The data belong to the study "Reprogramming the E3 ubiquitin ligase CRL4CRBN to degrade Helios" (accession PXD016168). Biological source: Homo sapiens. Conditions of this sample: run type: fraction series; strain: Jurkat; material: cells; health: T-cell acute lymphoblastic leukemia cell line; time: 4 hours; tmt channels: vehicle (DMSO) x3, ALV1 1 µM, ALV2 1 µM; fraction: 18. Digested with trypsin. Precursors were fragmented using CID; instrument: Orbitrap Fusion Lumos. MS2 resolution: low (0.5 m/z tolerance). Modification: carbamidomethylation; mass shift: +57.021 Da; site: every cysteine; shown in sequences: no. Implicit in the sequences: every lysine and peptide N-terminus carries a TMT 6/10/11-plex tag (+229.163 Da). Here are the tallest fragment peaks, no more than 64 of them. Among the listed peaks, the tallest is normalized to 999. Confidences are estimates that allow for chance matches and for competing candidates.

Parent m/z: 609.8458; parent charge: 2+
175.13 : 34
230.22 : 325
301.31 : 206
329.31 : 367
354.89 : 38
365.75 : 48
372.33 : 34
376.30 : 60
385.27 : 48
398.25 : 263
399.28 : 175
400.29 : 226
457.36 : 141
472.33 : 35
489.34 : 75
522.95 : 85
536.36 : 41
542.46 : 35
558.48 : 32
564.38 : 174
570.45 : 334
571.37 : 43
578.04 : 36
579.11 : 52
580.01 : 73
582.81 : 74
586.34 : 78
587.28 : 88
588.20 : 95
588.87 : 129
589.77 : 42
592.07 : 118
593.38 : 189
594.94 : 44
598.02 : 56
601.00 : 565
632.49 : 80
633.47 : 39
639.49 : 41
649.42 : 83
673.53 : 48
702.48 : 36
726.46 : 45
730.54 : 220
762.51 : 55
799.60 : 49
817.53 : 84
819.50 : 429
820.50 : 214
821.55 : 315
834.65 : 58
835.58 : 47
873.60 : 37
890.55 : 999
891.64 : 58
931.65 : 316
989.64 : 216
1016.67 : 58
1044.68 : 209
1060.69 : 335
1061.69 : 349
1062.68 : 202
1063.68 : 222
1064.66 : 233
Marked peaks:
- 175.13: y1
- 301.31: a1
- 329.31: b1
- 372.33: a2
- 385.27: y3-NH3
- 400.29: b2
- 457.36: b3
- 472.33: y4-NH3
- 489.34: y4
- 542.46: a4
- 570.45: b4
- 571.37: b4 isotope
- 601.00: parent-H2O²⁺
- 649.42: y5
- 702.48: a5
- 730.54: b5
- 762.51: y6
- 799.60: b6-H2O
- 817.53: b6
- 819.50: y7
- 820.50: y7 isotope
- 873.60: y8-NH3
- 890.55: y8
- 891.64: y8 isotope
- 931.65: b7
- 1016.67: a8
- 1044.68: b8
Top hit: VAGLCSNIR 99%
Formula: C48[13C]4H92N15[15N]O15S; Precursor mass error: +1.4 ppm; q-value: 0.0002; Protein: DNA polymerase delta catalytic subunit (POLD1, P28340); Position in protein: 424-432; Protein's organism: Homo sapiens; Order not shown by the fragments: none